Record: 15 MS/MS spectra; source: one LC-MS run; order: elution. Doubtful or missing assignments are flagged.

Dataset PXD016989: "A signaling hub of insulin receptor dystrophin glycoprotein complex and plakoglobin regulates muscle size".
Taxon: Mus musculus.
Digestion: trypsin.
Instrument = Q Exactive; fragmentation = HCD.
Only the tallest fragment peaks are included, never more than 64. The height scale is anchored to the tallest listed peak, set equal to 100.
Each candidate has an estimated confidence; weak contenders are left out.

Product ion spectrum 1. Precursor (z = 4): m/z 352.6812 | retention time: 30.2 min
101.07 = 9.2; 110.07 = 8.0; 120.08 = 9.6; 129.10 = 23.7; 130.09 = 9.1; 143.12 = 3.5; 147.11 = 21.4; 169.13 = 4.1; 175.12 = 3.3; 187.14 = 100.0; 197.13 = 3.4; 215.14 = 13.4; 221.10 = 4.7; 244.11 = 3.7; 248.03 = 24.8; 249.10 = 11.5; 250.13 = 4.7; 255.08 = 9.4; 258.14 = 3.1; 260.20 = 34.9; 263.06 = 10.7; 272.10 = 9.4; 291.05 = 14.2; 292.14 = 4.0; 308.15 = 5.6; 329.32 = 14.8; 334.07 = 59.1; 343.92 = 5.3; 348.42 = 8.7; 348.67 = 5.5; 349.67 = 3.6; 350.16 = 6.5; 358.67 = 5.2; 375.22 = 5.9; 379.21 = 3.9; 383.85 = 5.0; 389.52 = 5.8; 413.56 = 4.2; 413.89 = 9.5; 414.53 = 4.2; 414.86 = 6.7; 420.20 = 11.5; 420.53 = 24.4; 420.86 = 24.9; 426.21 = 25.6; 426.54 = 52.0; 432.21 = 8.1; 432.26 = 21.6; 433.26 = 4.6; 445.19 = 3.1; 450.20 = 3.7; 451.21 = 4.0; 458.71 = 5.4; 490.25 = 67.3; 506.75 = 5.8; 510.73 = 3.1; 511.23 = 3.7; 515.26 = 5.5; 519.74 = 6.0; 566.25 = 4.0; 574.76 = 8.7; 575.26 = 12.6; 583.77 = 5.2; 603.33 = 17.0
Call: GLAFTDVDVDS[+27.9949]IK (low, 40%)
What each peak is:
| m/z | ion |
|---|---|
| 120.08 | imm(F) |
| 129.10 | y1-H2O+ |
| 130.09 | y1-NH3+ |
| 143.12 | a2+ |
| 147.11 | y1+ |
| 260.20 | y2+ |
| 348.42 | parent-NH3++++ |
| 348.67 | parent-NH3++++ iso1 |
| 375.22 | y3+ |
| 451.21 | y8-NH3++ |
| 490.25 | y4+ |

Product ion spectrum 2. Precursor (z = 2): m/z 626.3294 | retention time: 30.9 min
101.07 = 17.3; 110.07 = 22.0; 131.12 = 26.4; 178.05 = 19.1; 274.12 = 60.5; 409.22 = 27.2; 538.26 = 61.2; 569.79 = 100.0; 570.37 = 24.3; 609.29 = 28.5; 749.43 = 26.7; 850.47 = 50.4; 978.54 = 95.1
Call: unknown

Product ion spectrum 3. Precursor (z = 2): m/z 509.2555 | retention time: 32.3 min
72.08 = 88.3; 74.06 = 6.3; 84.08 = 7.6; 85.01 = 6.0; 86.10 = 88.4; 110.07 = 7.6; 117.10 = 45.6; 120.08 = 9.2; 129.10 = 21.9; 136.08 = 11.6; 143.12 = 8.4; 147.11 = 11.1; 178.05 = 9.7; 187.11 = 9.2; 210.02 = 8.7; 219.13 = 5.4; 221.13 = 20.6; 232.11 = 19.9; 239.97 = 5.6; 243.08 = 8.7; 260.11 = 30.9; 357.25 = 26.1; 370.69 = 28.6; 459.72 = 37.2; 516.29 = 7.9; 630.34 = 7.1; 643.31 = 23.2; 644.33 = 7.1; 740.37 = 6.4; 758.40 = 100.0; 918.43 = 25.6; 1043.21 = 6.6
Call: VC[+57.0215]GAS[+27.9949]ASPLK (low, 45%); or VC[+57.0215]GASAS[+27.9949]PLK (low, 45%)
Protein: Myomesin 2 (Myom2, Q14BI5)
What each peak is, taking the likeliest candidate:
| m/z | ion |
|---|---|
| 72.08 | imm(V) |
| 84.08 | imm(K-NH3) |
| 86.10 | imm(L/I) |
| 129.10 | y1-H2O+ |
| 147.11 | y1+ |
| 232.11 | a2+ |
| 260.11 | b2+ |
| 357.25 | y3+ |
| 459.72 | y9++ |
| 630.34 | y6+ |
| 758.40 | y8+ |
| 918.43 | y9+ |

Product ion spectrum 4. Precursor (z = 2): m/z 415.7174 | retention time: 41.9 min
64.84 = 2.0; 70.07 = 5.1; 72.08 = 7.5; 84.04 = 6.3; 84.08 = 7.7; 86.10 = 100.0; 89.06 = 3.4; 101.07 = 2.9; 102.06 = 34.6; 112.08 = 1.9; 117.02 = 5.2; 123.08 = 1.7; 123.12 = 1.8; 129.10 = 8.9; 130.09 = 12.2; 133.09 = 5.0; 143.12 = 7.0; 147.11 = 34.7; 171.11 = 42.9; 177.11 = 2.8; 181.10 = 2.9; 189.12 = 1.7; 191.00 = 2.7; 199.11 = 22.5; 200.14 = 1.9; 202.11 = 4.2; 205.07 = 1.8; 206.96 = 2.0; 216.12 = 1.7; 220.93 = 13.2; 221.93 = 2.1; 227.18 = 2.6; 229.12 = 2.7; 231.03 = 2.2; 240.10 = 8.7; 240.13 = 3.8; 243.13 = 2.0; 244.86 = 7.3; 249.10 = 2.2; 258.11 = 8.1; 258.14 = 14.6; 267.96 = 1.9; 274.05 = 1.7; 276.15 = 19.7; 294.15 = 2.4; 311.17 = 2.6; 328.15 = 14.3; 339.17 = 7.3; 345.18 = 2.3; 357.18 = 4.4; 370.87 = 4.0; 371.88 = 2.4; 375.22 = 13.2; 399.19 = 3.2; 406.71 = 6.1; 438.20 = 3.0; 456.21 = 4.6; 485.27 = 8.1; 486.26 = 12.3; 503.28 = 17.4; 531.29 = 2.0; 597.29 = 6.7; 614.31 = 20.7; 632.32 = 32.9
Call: [+27.9949]-GLEQVEK (fairly high, 90%)
Formula: C35H59N9O14 | Protein: Alpha-actinin-3 (Actn3, O88990)
What each peak is:
| m/z | ion |
|---|---|
| 72.08 | imm(V) |
| 84.04 | imm(E-H2O) |
| 84.08 | imm(K-NH3) |
| 86.10 | imm(L/I) |
| 101.07 | imm(Q) |
| 102.06 | imm(E) |
| 129.10 | y1-H2O+ |
| 130.09 | y1-NH3+ |
| 147.11 | y1+ |
| 171.11 | a2+ |
| 181.10 | b2-H2O+ |
| 199.11 | b2+ |
| 229.12 | internal VE |
| 240.10 | internal EQ-H2O |
| 243.13 | internal LE |
| 258.11 | internal EQ |
| 258.14 | y2-H2O+ |
| 276.15 | y2+ |
| 328.15 | b3+ |
| 339.17 | internal EQV-H2O |
| 357.18 | internal EQV |
| 375.22 | y3+ |
| 406.71 | parent-H2O++ |
| 438.20 | b4-H2O+ |
| 456.21 | b4+ |
| 485.27 | y4-H2O+ |
| 486.26 | y4-NH3+ |
| 503.28 | y4+ |
| 614.31 | y5-H2O+ |
| 632.32 | y5+ |

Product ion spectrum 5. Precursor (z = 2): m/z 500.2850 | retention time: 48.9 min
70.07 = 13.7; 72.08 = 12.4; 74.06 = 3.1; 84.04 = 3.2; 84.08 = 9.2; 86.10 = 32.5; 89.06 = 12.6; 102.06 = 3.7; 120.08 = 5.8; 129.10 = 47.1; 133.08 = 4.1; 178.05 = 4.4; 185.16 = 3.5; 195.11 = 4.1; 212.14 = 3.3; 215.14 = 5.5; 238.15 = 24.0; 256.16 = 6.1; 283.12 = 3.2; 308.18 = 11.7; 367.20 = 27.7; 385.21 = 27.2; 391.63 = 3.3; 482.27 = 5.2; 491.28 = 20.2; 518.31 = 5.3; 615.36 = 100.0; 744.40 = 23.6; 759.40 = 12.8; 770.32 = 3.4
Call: [+27.9949]-VKEPPVFR (very low, 35%)
What each peak is:
| m/z | ion |
|---|---|
| 70.07 | imm(P) |
| 72.08 | imm(V) |
| 84.04 | imm(E-H2O) |
| 84.08 | imm(K-NH3) |
| 102.06 | imm(E) |
| 120.08 | imm(F) |
| 195.11 | internal PP |
| 238.15 | b2-H2O+ |
| 256.16 | b2+ |
| 308.18 | y5++ |
| 367.20 | b3-H2O+ |
| 385.21 | b3+ |
| 491.28 | parent-H2O++ |
| 518.31 | y4+ |
| 615.36 | y5+ |
| 744.40 | y6+ |

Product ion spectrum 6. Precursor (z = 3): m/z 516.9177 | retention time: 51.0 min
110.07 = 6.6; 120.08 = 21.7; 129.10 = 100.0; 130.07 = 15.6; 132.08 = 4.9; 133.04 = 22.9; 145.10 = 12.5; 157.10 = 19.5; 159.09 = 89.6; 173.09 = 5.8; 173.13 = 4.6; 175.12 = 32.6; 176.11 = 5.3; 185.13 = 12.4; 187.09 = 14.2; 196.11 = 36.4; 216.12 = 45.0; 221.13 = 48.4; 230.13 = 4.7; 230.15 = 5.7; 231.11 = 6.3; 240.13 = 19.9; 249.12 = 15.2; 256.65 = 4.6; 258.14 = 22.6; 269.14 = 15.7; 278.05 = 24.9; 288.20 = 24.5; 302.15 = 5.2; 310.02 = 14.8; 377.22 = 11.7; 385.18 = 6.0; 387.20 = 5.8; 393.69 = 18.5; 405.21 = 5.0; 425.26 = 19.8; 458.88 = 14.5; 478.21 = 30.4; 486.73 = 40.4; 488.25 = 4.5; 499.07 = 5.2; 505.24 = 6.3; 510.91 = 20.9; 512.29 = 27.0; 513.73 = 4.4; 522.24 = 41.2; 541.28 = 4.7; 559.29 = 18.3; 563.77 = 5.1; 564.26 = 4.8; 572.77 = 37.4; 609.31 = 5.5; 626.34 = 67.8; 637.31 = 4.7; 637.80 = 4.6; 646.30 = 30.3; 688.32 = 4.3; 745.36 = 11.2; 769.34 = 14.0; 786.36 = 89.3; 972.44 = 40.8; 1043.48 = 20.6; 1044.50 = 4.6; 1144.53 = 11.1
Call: [+27.9949]-KTFTAWC[+57.0215]NSHLR (medium, 70%); or KT[+27.9949]FTAWC[+57.0215]NSHLR (very low, 20%)
What each peak is, taking the likeliest candidate:
| m/z | ion |
|---|---|
| 110.07 | imm(H) |
| 120.08 | imm(F) |
| 129.10 | a1+ |
| 133.04 | imm(C(cam)) |
| 145.10 | internal TA-CO |
| 157.10 | b1+ |
| 159.09 | imm(W) |
| 173.09 | internal TA |
| 175.12 | y1+ |
| 221.13 | internal TF-CO |
| 230.15 | a2+ |
| 231.11 | internal TF-H2O |
| 240.13 | b2-H2O+ |
| 249.12 | internal TF |
| 256.65 | y4++ |
| 258.14 | b2+ |
| 288.20 | y2+ |
| 377.22 | a3+ |
| 385.18 | y6-NH3++ |
| 387.20 | b3-H2O+ |
| 393.69 | y6++ |
| 405.21 | b3+ |
| 425.26 | y3+ |
| 478.21 | y7-NH3++ |
| 486.73 | y7++ |
| 488.25 | b4-H2O+ |
| 510.91 | parent-H2O+++ |
| 512.29 | y4+ |
| 513.73 | y8-NH3++ |
| 522.24 | y8++ |
| 559.29 | b5-H2O+ |
| 563.77 | y9-H2O++ |
| 564.26 | y9-NH3++ |
| 572.77 | y9++ |
| 609.31 | y5-NH3+ |
| 626.34 | y5+ |
| 637.80 | y10-NH3++ |
| 646.30 | y10++ |
| 688.32 | y11-NH3++ |
| 745.36 | b6-H2O+ |
| 769.34 | y6-NH3+ |
| 786.36 | y6+ |
| 972.44 | y7+ |
| 1043.48 | y8+ |
| 1144.53 | y9+ |

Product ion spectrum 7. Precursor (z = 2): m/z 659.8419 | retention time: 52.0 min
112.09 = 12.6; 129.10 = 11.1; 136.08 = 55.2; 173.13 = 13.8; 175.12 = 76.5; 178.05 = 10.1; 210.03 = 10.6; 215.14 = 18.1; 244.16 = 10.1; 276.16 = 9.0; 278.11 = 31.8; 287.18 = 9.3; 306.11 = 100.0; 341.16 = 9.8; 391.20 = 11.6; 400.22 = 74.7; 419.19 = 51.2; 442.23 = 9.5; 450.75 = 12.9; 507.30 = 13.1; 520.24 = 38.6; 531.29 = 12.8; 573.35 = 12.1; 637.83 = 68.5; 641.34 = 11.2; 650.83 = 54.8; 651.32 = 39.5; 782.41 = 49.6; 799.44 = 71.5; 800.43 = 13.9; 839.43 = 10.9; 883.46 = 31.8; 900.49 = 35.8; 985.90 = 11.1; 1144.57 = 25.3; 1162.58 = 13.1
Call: [+27.9949]-NYITPEELRR (fairly high, 90%)
Formula: C57H91N17O19 | Protein: Alpha-actinin-3 (Actn3, O88990)
What each peak is:
| m/z | ion |
|---|---|
| 112.09 | imm(R-NH3) |
| 136.08 | imm(Y) |
| 175.12 | y1+ |
| 215.14 | internal IT |
| 278.11 | a2+ |
| 306.11 | b2+ |
| 391.20 | a3+ |
| 400.22 | y6++ |
| 419.19 | b3+ |
| 442.23 | y7-NH3++ |
| 450.75 | y7++ |
| 507.30 | y8++ |
| 520.24 | b4+ |
| 573.35 | y4+ |
| 650.83 | parent-H2O++ |
| 651.32 | parent-NH3++ |
| 782.41 | y6-NH3+ |
| 799.44 | y6+ |
| 883.46 | y7-NH3+ |
| 900.49 | y7+ |
| 1144.57 | b9+ |

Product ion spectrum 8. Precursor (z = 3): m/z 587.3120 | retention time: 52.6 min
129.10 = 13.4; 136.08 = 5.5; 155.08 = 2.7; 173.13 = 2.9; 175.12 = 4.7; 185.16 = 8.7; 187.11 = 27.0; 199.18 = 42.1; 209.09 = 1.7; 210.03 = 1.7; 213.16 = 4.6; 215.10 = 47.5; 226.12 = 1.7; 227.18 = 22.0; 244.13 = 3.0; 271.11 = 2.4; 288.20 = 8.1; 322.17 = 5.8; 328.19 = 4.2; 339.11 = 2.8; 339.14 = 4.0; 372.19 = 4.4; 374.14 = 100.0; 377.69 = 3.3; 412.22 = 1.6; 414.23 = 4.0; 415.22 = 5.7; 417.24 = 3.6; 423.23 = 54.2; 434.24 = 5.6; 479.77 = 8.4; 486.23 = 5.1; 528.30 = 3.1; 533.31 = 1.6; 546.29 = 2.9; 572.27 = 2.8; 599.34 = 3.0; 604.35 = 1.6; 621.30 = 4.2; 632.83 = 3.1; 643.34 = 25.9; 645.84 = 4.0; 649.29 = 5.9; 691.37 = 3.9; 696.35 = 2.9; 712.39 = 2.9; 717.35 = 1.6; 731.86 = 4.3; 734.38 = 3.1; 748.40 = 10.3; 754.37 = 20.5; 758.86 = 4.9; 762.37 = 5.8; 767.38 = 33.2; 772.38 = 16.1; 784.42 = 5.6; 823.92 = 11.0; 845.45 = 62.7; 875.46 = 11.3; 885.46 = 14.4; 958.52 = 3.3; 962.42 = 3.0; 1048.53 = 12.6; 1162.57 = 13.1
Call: ILAGDKNYIT[+27.9949]PEELR (fairly high, 90%)
Formula: C78H126N20O26 | Protein: Alpha-actinin-3 (Actn3, O88990)
What each peak is:
| m/z | ion |
|---|---|
| 136.08 | imm(Y) |
| 175.12 | y1+ |
| 199.18 | a2+ |
| 227.18 | b2+ |
| 288.20 | y2+ |
| 322.17 | y5++ |
| 372.19 | internal AGDK |
| 377.69 | y6-H2O++ |
| 417.24 | y3+ |
| 546.29 | y4+ |
| 643.34 | y5+ |
| 645.84 | y10++ |
| 712.39 | b7+ |
| 731.86 | y12++ |
| 754.37 | y6-H2O+ |
| 758.86 | y13-NH3++ |
| 767.38 | y13++ |
| 772.38 | y6+ |
| 823.92 | y14++ |
| 875.46 | b8+ |
| 885.46 | y7+ |
| 1048.53 | y8+ |
| 1162.57 | y9+ |

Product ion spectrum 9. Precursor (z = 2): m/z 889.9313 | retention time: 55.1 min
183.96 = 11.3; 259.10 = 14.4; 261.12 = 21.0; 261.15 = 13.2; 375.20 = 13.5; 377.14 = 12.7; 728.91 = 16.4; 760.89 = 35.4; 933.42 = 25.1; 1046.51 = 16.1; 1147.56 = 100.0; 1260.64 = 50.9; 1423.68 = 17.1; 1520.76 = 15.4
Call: SGNPYITLS[+27.9949]SQDINNK (low, 45%); or SGNPYITLSS[+27.9949]QDINNK (low, 45%)
Protein: Alpha-actinin-3 (Actn3, O88990)
What each peak is, taking the likeliest candidate:
| m/z | ion |
|---|---|
| 259.10 | b3+ |
| 261.12 | internal PY |
| 261.15 | y2+ |
| 375.20 | y3+ |
| 760.89 | y13++ |
| 933.42 | y8+ |
| 1046.51 | y9+ |
| 1147.56 | y10+ |
| 1260.64 | y11+ |
| 1423.68 | y12+ |
| 1520.76 | y13+ |

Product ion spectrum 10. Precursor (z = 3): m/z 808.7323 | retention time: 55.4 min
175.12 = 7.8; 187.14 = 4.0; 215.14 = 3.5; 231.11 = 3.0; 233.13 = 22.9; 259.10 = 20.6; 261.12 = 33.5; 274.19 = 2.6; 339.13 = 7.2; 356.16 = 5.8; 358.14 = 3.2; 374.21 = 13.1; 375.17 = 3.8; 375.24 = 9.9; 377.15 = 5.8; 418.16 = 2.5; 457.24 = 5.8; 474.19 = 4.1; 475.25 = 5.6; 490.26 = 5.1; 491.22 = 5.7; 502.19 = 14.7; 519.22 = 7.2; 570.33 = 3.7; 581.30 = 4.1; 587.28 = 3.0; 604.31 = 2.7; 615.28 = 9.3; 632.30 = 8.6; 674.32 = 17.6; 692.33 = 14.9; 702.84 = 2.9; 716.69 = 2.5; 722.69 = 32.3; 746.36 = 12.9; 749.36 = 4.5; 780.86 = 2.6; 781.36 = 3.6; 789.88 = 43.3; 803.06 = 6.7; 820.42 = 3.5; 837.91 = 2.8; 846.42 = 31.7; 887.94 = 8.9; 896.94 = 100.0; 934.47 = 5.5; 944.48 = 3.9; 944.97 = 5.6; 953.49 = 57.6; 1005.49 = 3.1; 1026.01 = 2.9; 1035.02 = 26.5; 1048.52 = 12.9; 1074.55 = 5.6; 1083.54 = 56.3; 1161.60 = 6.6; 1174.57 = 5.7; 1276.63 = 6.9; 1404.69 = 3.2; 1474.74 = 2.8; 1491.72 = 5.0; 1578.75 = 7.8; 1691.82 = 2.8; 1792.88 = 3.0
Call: SGNPYITLSSQDINNKW[+15.9949]DTVR (fairly high, 90%)
Formula: C104H162N30O37 | Protein: Alpha-actinin-3 (Actn3, O88990)
What each peak is:
| m/z | ion |
|---|---|
| 175.12 | y1+ |
| 187.14 | internal IT-CO |
| 215.14 | internal IT |
| 231.11 | a3+ |
| 233.13 | internal PY-CO |
| 259.10 | b3+ |
| 261.12 | internal PY |
| 274.19 | y2+ |
| 339.13 | b4-NH3+ |
| 356.16 | b4+ |
| 374.21 | internal PYI |
| 375.17 | internal NPY |
| 375.24 | y3+ |
| 418.16 | internal SSQD |
| 475.25 | internal PYIT |
| 490.26 | y4+ |
| 502.19 | b5-NH3+ |
| 519.22 | b5+ |
| 581.30 | y9++ |
| 604.31 | a6+ |
| 615.28 | b6-NH3+ |
| 632.30 | b6+ |
| 674.32 | y5-H2O+ |
| 692.33 | y5+ |
| 702.84 | y11++ |
| 722.69 | y18+++ |
| 746.36 | y12++ |
| 780.86 | y13-H2O++ |
| 781.36 | y13-NH3++ |
| 789.88 | y13++ |
| 803.06 | parent-NH3+++ |
| 820.42 | y6+ |
| 837.91 | y14-NH3++ |
| 846.42 | y14++ |
| 887.94 | y15-H2O++ |
| 896.94 | y15++ |
| 934.47 | y7+ |
| 944.48 | y16-H2O++ |
| 944.97 | y16-NH3++ |
| 953.49 | y16++ |
| 1026.01 | y17-H2O++ |
| 1035.02 | y17++ |
| 1048.52 | y8+ |
| 1074.55 | y18-H2O++ |
| 1083.54 | y18++ |
| 1161.60 | y9+ |
| 1276.63 | y10+ |
| 1404.69 | y11+ |
| 1491.72 | y12+ |
| 1578.75 | y13+ |
| 1691.82 | y14+ |
| 1792.88 | y15+ |

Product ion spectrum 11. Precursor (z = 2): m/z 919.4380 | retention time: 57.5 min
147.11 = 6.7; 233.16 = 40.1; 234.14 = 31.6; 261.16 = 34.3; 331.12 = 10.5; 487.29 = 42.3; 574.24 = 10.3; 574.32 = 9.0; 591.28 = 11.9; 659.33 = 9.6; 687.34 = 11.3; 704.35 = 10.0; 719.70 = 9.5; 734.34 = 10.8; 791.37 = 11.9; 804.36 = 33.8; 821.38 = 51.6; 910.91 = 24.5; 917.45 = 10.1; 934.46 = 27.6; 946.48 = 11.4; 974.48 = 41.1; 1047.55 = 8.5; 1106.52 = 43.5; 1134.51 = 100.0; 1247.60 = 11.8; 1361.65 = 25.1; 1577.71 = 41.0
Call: IFSENIC[+57.0215]GLS[+27.9949]DSPGVSK (medium, 75%); or IFSENIC[+57.0215]GLSDS[+27.9949]PGVSK (very low, 10%)
Protein: Myosin-binding protein C, fast-type (Mybpc2, Q5XKE0)
What each peak is, taking the likeliest candidate:
| m/z | ion |
|---|---|
| 147.11 | y1+ |
| 233.16 | a2+ |
| 234.14 | y2+ |
| 261.16 | b2+ |
| 331.12 | internal SEN |
| 487.29 | y5+ |
| 574.24 | b5-NH3+ |
| 574.32 | y6+ |
| 591.28 | b5+ |
| 687.34 | b6-NH3+ |
| 704.35 | b6+ |
| 804.36 | y8+ |
| 910.91 | parent-NH3++ |
| 917.45 | y9+ |
| 974.48 | y10+ |
| 1134.51 | y11+ |
| 1247.60 | y12+ |
| 1361.65 | y13+ |
| 1577.71 | y15+ |

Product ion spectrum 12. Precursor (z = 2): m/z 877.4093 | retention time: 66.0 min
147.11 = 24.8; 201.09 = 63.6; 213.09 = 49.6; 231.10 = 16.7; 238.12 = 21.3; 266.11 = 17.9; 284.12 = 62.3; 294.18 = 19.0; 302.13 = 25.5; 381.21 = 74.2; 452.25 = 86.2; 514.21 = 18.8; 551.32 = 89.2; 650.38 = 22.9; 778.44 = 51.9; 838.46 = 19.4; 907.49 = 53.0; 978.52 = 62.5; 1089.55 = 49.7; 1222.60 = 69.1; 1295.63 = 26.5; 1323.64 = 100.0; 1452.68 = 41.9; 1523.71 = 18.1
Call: ETAETDT[+27.9949]AEQVVASFK (fairly high, 90%)
Formula: C74H116N18O31 | Protein: Alpha-actinin-3 (Actn3, O88990)
What each peak is:
| m/z | ion |
|---|---|
| 147.11 | y1+ |
| 201.09 | internal AE |
| 213.09 | b2-H2O+ |
| 231.10 | b2+ |
| 284.12 | b3-H2O+ |
| 294.18 | y2+ |
| 302.13 | b3+ |
| 381.21 | y3+ |
| 452.25 | y4+ |
| 514.21 | b5-H2O+ |
| 551.32 | y5+ |
| 650.38 | y6+ |
| 778.44 | y7+ |
| 907.49 | y8+ |
| 978.52 | y9+ |
| 1089.55 | y10-H2O+ |
| 1222.60 | y11+ |
| 1323.64 | y12+ |
| 1452.68 | y13+ |
| 1523.71 | y14+ |

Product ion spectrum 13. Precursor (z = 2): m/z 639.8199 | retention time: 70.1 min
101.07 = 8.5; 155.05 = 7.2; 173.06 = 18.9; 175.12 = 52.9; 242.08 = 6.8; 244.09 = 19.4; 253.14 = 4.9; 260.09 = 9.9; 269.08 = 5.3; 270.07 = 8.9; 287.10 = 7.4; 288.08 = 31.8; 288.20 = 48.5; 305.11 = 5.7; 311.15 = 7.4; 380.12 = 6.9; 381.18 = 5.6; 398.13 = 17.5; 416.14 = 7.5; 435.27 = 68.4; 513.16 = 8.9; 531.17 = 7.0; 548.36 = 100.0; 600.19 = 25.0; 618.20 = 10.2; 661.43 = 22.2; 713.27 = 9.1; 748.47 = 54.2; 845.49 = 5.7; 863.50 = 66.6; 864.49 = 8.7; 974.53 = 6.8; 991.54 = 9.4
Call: [+27.9949]-SGDQDSILFIR (fairly high, 85%); or S[+27.9949]GDQDSILFIR (very low, 5%)
Formula: C55H87N15O20 | Protein: Myosin-binding protein H (Mybph, P70402)
What each peak is, taking the likeliest candidate:
| m/z | ion |
|---|---|
| 101.07 | imm(Q) |
| 155.05 | b2-H2O+ |
| 173.06 | b2+ |
| 175.12 | y1+ |
| 244.09 | internal DQ |
| 260.09 | a3+ |
| 270.07 | b3-H2O+ |
| 288.08 | b3+ |
| 288.20 | y2+ |
| 398.13 | b4-H2O+ |
| 416.14 | b4+ |
| 435.27 | y3+ |
| 513.16 | b5-H2O+ |
| 531.17 | b5+ |
| 548.36 | y4+ |
| 600.19 | b6-H2O+ |
| 618.20 | b6+ |
| 661.43 | y5+ |
| 713.27 | b7-H2O+ |
| 748.47 | y6+ |
| 845.49 | y7-H2O+ |
| 863.50 | y7+ |
| 974.53 | y8-NH3+ |
| 991.54 | y8+ |

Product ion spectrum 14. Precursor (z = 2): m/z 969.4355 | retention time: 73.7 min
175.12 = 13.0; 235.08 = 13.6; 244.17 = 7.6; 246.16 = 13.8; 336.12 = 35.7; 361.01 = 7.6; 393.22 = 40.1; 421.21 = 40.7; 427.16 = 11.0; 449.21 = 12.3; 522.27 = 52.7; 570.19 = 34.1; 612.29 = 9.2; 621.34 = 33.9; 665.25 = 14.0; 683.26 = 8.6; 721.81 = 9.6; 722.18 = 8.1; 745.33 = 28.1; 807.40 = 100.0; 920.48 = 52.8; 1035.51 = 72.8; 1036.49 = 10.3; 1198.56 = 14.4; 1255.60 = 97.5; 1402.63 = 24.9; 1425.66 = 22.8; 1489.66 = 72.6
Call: AC[+47.9847]LISM[+15.9949]GYDLGEVEFAR (fairly high, 85%)
Formula: C82H128N20O30S2 | Protein: Alpha-actinin-3 (Actn3, O88990)
What each peak is:
| m/z | ion |
|---|---|
| 175.12 | y1+ |
| 235.08 | internal SM[+15.9949] |
| 246.16 | y2+ |
| 336.12 | b3+ |
| 393.22 | y3+ |
| 421.21 | a4+ |
| 449.21 | b4+ |
| 522.27 | y4+ |
| 621.34 | y5+ |
| 665.25 | b6-H2O+ |
| 745.33 | y13++ |
| 807.40 | y7+ |
| 920.48 | y8+ |
| 1035.51 | y9+ |
| 1198.56 | y10+ |
| 1255.60 | y11+ |
| 1402.63 | y12+ |
| 1425.66 | y13-CH4SO+ |
| 1489.66 | y13+ |

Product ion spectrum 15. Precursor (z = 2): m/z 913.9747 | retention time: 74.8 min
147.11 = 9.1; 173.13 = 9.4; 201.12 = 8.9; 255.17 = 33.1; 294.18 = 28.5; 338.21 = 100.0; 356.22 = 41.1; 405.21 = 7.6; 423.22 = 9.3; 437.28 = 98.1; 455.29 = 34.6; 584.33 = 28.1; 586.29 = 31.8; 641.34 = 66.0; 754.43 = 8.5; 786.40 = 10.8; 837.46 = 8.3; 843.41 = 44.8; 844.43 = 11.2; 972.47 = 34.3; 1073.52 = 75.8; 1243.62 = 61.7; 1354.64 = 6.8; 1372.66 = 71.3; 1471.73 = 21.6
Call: [+27.9949]-ILTVEGLTEGSLYEFK (fairly high, 90%)
Formula: C84H131N17O28 | Protein: Myomesin 2 (Myom2, Q14BI5)
What each peak is:
| m/z | ion |
|---|---|
| 147.11 | y1+ |
| 173.13 | internal TV-CO |
| 201.12 | internal TV |
| 255.17 | b2+ |
| 294.18 | y2+ |
| 338.21 | b3-H2O+ |
| 356.22 | b3+ |
| 405.21 | y3-H2O+ |
| 423.22 | y3+ |
| 437.28 | b4-H2O+ |
| 455.29 | b4+ |
| 584.33 | b5+ |
| 586.29 | y4+ |
| 641.34 | b6+ |
| 754.43 | b7+ |
| 786.40 | y6+ |
| 837.46 | b8-H2O+ |
| 843.41 | y7+ |
| 972.47 | y8+ |
| 1073.52 | y9+ |
| 1243.62 | y11+ |
| 1354.64 | y12-H2O+ |
| 1372.66 | y12+ |
| 1471.73 | y13+ |